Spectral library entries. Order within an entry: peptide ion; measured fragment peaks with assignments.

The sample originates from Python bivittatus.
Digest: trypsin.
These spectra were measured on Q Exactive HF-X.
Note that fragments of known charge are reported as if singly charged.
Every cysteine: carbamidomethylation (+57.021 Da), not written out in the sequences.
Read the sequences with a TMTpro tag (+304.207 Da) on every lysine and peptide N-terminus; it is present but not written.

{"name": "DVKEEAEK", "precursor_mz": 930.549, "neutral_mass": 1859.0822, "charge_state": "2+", "peak_list": [[230.170, 6], [232.177, 1], [233.180, 3], [272.172, 2], [305.214, 4, "intact tag"], [376.251, 1], [388.287, 1], [418.299, 2], [420.241, 5, "b_1"], [451.320, 5, "y_1"], [519.309, 1, "b_2"], [531.383, 3], [580.362, 2, "y_2"], [651.400, 4, "y_3"], [659.441, 8], [774.505, 1], [780.441, 2, "y_4"], [870.572, 1], [888.584, 1], [909.484, 2, "y_5"], [913.579, 8], [951.611, 4, "b_3"], [1080.653, 4, "b_4"], [1124.612, 1], [1209.698, 4, "b_5"], [1249.641, 2], [1253.658, 1], [1280.731, 4, "b_6"], [1285.736, 3], [1341.788, 2, "y_6"], [1409.777, 5, "b_7"], [1426.786, 2], [1440.854, 9, "y_7"], [1475.805, 1], [1555.881, 4], [1591.706, 2], [1627.916, 3], [1630.925, 3], [1681.692, 1], [1681.936, 3], [1684.709, 2], [1684.952, 3], [1698.951, 31], [1703.967, 49], [1728.947, 1], [1731.965, 2], [1751.842, 4], [1841.838, 2], [1842.077, 4], [1860.086, 100, "prec"]]}
Confidence in the match: 0.99

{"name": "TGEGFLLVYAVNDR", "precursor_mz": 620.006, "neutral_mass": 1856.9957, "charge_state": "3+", "peak_list": [[110.072, 3], [112.087, 2, "R-17 immonium"], [115.087, 1], [120.081, 52, "F immonium"], [136.076, 16, "Y immonium"], [158.092, 3, "y_1-17"], [175.119, 27, "y_1"], [177.102, 3], [185.165, 5, "int LV-28"], [199.181, 2, "int LL-28"], [207.113, 3, "int YA-28"], [209.223, 2], [213.160, 3, "int LV"], [227.175, 2, "int LL"], [230.077, 2, "int ND"], [230.170, 2], [235.108, 5, "int YA"], [235.144, 5, "int VY-28"], [263.139, 3, "int VY"], [273.120, 3, "y_2-17"], [290.146, 3, "y_2"], [296.667, 2], [305.214, 3, "intact tag"], [323.225, 3], [334.176, 4, "int VYA"], [362.235, 2], [370.136, 2], [387.162, 7, "y_3-17"], [404.189, 8, "y_3"], [406.262, 5, "b_1"], [418.298, 3], [420.242, 1], [433.273, 2], [451.320, 3], [463.284, 3, "b_2"], [486.230, 3, "y_4-17"], [503.257, 18, "y_4"], [548.374, 2], [557.269, 1, "y_5-17"], [572.373, 2], [574.295, 31, "y_5"], [592.326, 8, "b_3"], [605.393, 2], [631.338, 2, "b_4-18"], [646.410, 2], [649.348, 57, "b_4"], [720.331, 3, "y_6-17"], [737.358, 76, "y_6"], [768.421, 20, "a_5"], [778.406, 2, "b_5-18"], [795.413, 3], [796.416, 100, "b_5"], [836.426, 45, "y_7"], [874.575, 7], [881.504, 6, "a_6"], [909.500, 72, "b_6"], [949.510, 24, "y_8"], [994.588, 2, "a_7"], [1022.584, 18, "b_7"], [1042.703, 1], [1062.594, 4, "y_9"], [1070.698, 2], [1121.654, 2, "b_8"], [1183.779, 1]]}
Confidence in the match: 0.99